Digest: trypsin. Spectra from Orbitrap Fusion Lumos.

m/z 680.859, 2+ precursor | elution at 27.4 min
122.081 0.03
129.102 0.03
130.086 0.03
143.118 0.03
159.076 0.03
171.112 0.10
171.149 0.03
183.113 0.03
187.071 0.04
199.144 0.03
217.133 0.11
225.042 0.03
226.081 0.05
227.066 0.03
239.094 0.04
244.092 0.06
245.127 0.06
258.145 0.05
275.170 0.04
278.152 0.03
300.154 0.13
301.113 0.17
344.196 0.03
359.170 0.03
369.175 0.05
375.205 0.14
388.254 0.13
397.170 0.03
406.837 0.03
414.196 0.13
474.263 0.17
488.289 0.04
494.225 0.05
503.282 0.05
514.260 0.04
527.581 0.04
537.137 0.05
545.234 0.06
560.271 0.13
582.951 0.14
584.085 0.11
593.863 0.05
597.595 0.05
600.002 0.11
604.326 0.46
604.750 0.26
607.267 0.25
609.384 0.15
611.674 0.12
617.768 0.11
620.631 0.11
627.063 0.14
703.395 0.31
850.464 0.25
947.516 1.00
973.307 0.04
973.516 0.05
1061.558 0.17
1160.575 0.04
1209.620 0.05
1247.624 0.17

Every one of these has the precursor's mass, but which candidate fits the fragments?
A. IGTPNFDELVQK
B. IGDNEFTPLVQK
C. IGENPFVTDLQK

C (IGENPFVTDLQK).

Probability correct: 0.99
Marked peaks: 129.102 (y1-H2O), 130.086 (y1-NH3), 143.118 (a2), 159.076 (internal GE-CO), 171.112 (b2), 187.071 (internal GE), 217.133 (internal PF-CO), 226.081 (internal EN-H2O), 244.092 (internal EN), 245.127 (internal PF), 258.145 (y2-NH3), 275.170 (y2), 300.154 (b3), 301.113 (internal GEN), 344.196 (internal PFV), 359.170 (internal NPF), 388.254 (y3), 397.170 (b4-NH3), 414.196 (b4), 474.263 (y8^2), 494.225 (b5-NH3), 503.282 (y4), 560.271 (internal PFVTD), 604.326 (y5), 703.395 (y6), 850.464 (y7), 947.516 (y8), 1061.558 (y9), 1247.624 (y11)